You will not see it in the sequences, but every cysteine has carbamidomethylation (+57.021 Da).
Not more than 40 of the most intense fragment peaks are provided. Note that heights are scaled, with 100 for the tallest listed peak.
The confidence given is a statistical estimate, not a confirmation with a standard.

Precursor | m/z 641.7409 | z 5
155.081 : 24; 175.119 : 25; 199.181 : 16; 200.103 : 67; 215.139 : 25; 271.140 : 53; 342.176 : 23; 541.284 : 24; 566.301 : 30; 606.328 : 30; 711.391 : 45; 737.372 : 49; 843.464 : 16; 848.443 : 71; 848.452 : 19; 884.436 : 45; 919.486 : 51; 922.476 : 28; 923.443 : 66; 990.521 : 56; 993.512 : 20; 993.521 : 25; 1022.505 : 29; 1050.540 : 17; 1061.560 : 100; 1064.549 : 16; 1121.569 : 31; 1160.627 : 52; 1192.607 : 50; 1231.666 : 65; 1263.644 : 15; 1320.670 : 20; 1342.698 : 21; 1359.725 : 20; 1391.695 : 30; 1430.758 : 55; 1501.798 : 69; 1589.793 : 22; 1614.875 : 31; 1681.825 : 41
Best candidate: GAAAQVQSHTVAAQAQALAAQAVAAAHAVQTHR (prob. 0.99)
Precursor error: +0.6 ppm; Share of listed intensity explained: 63%; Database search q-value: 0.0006
Peak identities: 175.119 y(1), 200.103 b(3), 271.140 b(4), 342.176 int AAAQ, 541.284 y(4), 711.391 y(6), 843.464 y(17) 2+, 848.452 y(7), 919.486 y(8), 990.521 y(9), 1050.540 b(11), 1061.560 y(10), 1121.569 b(12), 1160.627 y(11), 1192.607 b(13), 1231.666 y(12), 1320.670 b(14), 1342.698 y(13)-NH3, 1359.725 y(13), 1391.695 b(15), 1430.758 y(14), 1501.798 y(15), 1614.875 y(16)

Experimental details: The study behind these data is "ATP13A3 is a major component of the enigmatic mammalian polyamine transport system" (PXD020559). The biological source of the sample is Cricetulus griseus. The study asks why mutant Chinese hamster ovary cells (CHO-MG) take up less polyamine and resist the polyamine synthesis inhibitor MGBG. Label-free membrane proteomics compared four biological replicates each of wild-type CHO and CHO-MG cells, alongside genome sequencing and knockdown or complementation of ATP13A3. Sample details: strain: CHO cells; material: cells; extract: membrane fraction. The proteins underwent trypsin digestion. Spectra were acquired on Q Exactive HF. The software merged each recognised isotope cluster into one peak at charge 1.